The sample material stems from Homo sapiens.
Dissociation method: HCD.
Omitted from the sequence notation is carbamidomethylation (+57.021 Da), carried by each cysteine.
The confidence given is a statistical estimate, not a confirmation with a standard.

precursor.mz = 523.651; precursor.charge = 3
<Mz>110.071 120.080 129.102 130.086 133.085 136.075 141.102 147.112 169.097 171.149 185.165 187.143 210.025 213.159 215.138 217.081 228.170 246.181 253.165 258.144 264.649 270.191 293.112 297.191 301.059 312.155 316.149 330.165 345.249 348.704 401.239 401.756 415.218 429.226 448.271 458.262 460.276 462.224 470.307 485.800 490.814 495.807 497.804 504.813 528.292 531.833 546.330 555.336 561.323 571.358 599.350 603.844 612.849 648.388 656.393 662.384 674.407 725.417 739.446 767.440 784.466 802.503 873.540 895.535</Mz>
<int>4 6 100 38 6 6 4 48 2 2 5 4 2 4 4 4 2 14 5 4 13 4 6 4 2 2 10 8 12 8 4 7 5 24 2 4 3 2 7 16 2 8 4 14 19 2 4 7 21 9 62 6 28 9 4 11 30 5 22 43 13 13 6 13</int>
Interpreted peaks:
y(1)-H2O	129.102
y(1)-NH3	130.086
PA-CO internal	141.102
y(1)	147.112
PA internal	169.097
IT-CO internal	187.143
IT internal	215.138
SE internal	217.081
y(2)-H2O	228.170
y(2)	246.181
b(2)-NH3	253.165
b(2)	270.191
PAK internal	297.191
LSE-H2O internal	312.155
TDV internal	316.149
LSE internal	330.165
y(3)	345.249
b(6)^2	348.704
y(7)^2	401.756
TDVV internal	415.218
b(8)^2	448.271
KITD internal	458.262
y(4)	460.276
b(4)	470.307
y(9)^2	485.800
b(9)-H2O^2	495.807
b(9)^2	504.813
b(10)-H2O^2	546.330
b(10)^2	555.336
y(5)	561.323
a(5)	571.358
b(5)	599.350
b(11)-H2O^2	603.844
b(11)^2	612.849
y(6)-H2O	656.393
b(12)^2	662.384
y(6)	674.407
a(7)	739.446
b(7)	767.440
y(7)	802.503
y(8)	873.540
b(8)	895.535
Peptide candidates:
1. LRLSEPAKITDVVK (0.99)
Modified residues: none | Formula: C70H125N19O21 | Share of listed intensity explained: 81% | Measured neutral mass: 1567.931 Da | Residues the ladder does not order: L1-R2, L3-S4